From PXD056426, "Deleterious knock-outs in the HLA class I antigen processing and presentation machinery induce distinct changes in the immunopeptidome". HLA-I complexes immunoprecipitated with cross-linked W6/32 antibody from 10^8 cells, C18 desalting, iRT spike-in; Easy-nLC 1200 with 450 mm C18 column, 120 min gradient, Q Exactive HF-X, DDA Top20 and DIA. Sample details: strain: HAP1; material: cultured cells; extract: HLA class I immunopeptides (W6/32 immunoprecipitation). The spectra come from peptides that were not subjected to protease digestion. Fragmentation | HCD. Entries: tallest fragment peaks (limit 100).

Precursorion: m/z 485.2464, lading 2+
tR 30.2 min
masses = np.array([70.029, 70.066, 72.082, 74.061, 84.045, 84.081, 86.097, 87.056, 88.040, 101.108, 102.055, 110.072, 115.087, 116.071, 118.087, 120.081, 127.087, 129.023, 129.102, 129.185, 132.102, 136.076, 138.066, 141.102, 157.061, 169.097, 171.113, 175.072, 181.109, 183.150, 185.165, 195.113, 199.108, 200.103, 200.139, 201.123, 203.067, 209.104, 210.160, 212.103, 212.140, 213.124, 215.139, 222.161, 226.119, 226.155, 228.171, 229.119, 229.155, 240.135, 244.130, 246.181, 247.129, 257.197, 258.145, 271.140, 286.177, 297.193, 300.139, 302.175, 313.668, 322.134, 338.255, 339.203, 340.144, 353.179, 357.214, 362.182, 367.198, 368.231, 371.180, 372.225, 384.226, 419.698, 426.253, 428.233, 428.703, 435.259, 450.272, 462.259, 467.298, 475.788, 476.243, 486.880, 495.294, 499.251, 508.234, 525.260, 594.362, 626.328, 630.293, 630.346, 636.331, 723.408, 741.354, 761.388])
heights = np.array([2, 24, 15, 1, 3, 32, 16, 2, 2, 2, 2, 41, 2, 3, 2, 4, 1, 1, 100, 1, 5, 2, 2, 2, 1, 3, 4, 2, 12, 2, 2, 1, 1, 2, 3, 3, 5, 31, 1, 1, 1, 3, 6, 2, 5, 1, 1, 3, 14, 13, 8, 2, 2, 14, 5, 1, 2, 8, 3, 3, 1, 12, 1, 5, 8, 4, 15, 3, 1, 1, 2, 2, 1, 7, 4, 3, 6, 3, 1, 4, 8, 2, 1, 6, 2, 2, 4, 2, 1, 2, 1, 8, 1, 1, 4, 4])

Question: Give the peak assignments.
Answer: 132.10 y1 +L | 247.13 y2 +D | 462.26 y4 +KS | 630.35 y6 +PA | 761.39 y7 +M | 209.10 b2 +HA | 340.14 b3 +M | 508.23 b5 +PA | 636.33 b6 +K | 362.18 b7++ +S | 419.70 b8++ +D | 229.12 y2-H2O | 258.15 y5-H2O++ | 322.13 b3-H2O | 353.18 b7-H2O++ | 181.11 a2 | 476.24 precursor-H2O++ | 297.19 int PAK | 300.14 int AMP | 384.23 int PAKS | 428.23 int MPAK | 499.25 int PAKSD | 70.07 immonium P | 84.08 immonium K-NH3 | 86.10 immonium L/I | 88.04 immonium D | 101.11 immonium K | 110.07 immonium H

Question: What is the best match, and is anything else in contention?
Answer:
1) HAMPAKSDL | very strong, 99%

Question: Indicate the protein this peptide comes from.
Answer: Adhesion G-protein coupled receptor V1 (ADGRV1, Q8WXG9), residues 1499 to 1507.

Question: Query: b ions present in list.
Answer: b2, b3, b5, b6, b7 and b8.